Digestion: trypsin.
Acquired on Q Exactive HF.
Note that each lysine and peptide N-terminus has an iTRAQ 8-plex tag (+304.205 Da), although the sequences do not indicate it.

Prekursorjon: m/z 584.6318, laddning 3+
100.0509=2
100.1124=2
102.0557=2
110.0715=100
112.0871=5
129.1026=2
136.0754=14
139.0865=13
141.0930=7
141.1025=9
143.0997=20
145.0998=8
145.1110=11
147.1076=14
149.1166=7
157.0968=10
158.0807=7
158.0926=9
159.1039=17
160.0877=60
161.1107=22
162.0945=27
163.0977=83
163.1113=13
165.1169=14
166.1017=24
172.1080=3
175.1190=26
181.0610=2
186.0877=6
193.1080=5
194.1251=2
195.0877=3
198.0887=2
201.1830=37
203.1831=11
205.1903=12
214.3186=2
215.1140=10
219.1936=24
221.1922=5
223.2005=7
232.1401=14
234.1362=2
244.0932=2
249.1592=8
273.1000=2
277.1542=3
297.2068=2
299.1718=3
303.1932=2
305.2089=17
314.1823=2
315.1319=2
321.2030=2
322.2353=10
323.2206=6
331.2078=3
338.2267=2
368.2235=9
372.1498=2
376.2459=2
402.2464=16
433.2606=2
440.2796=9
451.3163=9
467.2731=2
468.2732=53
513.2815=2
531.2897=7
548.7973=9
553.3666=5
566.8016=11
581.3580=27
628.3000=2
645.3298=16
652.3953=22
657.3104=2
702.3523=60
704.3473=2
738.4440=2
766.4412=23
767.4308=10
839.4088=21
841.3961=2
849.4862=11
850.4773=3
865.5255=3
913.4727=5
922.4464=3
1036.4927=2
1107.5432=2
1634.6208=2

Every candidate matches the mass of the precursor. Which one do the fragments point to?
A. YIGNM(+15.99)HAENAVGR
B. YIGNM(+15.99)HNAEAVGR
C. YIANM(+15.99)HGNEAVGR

(C)

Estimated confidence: 0.99
Peak annotations:
imm H	110.0715
y(7)	702.3523
b(1)	468.2732
b(2)	581.3580
y(1)	175.1190
b(4)	766.4412
b(3)	652.3953
y(8)	839.4088
y(4)	402.2464
y(6)	645.3298
imm Y	136.0754
y(2)	232.1401
VG internal	157.0968
y(2)-NH3	215.1140
a(1)	440.2796
y(1)-NH3	158.0926
y(5)	531.2897
AN internal	186.0877
imm R-NH3	112.0871
b(5)	913.4727
a(2)	553.3666
y(3)	331.2078
HG internal	195.0877
y(9)-CH4SO	922.4464
IAN internal	299.1718
y(10)-CH4SO	1036.4927
GNEA internal	372.1498
y(6)-NH3	628.3000
b(7)	1107.5432
NEA internal	315.1319
y(5)-H2O	513.2815
y(3)-NH3	314.1823
a(4)	738.4440
VG-CO internal	129.1026
NE internal	244.0932
imm E	102.0557